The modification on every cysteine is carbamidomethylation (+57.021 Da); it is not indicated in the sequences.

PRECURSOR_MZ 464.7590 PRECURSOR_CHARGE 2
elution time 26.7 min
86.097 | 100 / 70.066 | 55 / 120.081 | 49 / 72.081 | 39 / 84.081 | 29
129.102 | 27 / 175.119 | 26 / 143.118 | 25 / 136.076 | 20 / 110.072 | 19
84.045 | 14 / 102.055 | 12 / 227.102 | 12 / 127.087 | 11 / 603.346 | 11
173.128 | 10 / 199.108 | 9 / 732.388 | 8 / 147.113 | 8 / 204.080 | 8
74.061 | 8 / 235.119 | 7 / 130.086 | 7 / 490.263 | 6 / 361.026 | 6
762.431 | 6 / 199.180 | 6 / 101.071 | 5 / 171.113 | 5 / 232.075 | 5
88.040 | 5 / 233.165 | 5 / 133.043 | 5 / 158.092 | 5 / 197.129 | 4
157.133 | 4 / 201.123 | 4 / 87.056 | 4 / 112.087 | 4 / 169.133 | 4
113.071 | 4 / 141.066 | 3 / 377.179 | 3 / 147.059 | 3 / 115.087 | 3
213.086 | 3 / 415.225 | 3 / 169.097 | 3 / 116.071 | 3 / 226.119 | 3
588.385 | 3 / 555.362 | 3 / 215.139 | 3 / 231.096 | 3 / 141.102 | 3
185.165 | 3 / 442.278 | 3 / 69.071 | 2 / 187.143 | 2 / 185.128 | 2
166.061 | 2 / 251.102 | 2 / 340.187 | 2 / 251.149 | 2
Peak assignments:
175.119,y1 +R
377.179,y3 +SD
490.263,y4 +L
603.346,y5 +I
732.388,y6 +E
415.225,y7++ +P
197.129,b2 +VP
158.092,y1-NH3
169.133,a2
173.128,internal LS-CO
199.108,internal PE-CO
201.123,internal LS
227.102,internal PE
340.187,internal PEI
70.066,imm(P)
72.081,imm(V)
84.045,imm(E-H2O)
86.097,imm(L/I)
88.040,imm(D)
102.055,imm(E)
112.087,imm(R-NH3)
Proposed peptides:
1. VPEILSDR: 99%
Modifications: none
Elemental formula: C40H69N11O14
Precursor error: +1.0 ppm
Bonds covered: 6 of 7
Residues whose order the peaks leave open: S6-D7

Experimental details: Protein digestion was performed with trypsin. The technique used to fragment the peptides was HCD.